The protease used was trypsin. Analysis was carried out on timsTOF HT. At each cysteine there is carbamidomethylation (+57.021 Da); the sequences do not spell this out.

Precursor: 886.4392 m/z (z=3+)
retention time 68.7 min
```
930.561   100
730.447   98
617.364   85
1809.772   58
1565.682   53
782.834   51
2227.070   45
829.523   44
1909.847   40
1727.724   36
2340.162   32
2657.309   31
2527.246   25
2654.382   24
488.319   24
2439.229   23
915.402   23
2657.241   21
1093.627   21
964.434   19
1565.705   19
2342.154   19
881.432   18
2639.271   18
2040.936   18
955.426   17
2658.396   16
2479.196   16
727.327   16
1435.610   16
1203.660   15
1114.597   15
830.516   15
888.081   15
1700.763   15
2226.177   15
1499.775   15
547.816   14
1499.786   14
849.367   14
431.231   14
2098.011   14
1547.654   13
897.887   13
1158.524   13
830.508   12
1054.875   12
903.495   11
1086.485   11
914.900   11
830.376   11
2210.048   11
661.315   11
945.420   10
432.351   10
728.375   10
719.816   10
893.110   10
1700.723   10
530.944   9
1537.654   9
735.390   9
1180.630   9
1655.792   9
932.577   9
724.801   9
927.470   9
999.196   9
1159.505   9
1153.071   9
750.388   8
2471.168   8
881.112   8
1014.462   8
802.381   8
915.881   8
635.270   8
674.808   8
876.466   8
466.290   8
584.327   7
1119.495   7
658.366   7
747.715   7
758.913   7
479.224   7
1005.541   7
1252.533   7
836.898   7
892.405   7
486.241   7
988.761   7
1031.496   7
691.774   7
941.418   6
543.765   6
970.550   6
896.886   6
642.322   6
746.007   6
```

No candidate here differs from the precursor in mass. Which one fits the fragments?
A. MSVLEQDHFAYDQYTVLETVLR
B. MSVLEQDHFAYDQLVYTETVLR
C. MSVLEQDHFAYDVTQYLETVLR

MSVLEQDHFAYDQYTVLETVLR, option A. Ion types: b and y; matched: 19 for A, 13 for B and 13 for C.

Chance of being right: 0.99
Explained peaks:
mz,ion
431.231,b4
488.319,y4
617.364,y5
730.447,y6
750.388,y12^2
782.834,b13^2
829.523,y7
914.900,b15^2
915.402,b15^2 M+1
930.561,y8
955.426,b16-H2O^2
964.434,b16^2
1093.627,y9
1158.524,b10
1203.660,y10-H2O
1499.775,y12
1547.654,b13-NH3
1727.724,b14
1909.847,b16-H2O
2040.936,b17
2098.011,y17
2210.048,y18-NH3
2227.070,y18
2340.162,y19
2439.229,y20
2657.309,precursor